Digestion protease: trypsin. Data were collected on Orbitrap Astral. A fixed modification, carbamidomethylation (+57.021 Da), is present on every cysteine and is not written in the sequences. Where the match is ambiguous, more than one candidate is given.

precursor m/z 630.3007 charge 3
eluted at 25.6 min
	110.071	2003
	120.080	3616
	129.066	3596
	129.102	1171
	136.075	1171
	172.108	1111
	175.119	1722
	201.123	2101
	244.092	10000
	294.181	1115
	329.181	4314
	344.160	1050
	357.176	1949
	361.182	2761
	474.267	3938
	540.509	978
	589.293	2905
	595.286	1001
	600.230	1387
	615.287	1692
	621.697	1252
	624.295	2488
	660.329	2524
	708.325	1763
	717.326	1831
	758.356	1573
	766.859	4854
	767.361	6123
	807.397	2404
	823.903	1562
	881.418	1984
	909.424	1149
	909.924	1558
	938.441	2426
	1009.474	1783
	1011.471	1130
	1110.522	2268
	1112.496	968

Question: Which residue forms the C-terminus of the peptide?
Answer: R, that is, arginine.

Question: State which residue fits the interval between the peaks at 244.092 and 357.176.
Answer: For a gap of 113.084, the match is leucine or isoleucine (L/I), with residue mass 113.084.

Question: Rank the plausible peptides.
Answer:
1. AGDIVGEHTAMFADIGER - very strong

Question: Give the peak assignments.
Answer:
175.119  y(1)
361.182  y(3)
474.267  y(4)
589.293  y(5)
660.329  y(6)
807.397  y(7)
938.441  y(8)
1009.474  y(9)
1110.522  y(10)
624.295  y(11)(2+)
717.326  y(13)(2+)
766.859  y(14)(2+)
909.424  y(17)(2+)
129.066  b(2)
244.092  b(3)
357.176  b(4)
615.287  b(12)(2+)
329.181  a(4)
110.071  Imm-H
120.080  Imm-F
767.361  y(14)(2+)+i
909.924  y(17)(2+)+i

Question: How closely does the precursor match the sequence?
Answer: The calculated value is m/z 630.3001, and the resulting error is +0.9 ppm.

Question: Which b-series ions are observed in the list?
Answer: b2, b3, b4 and b12.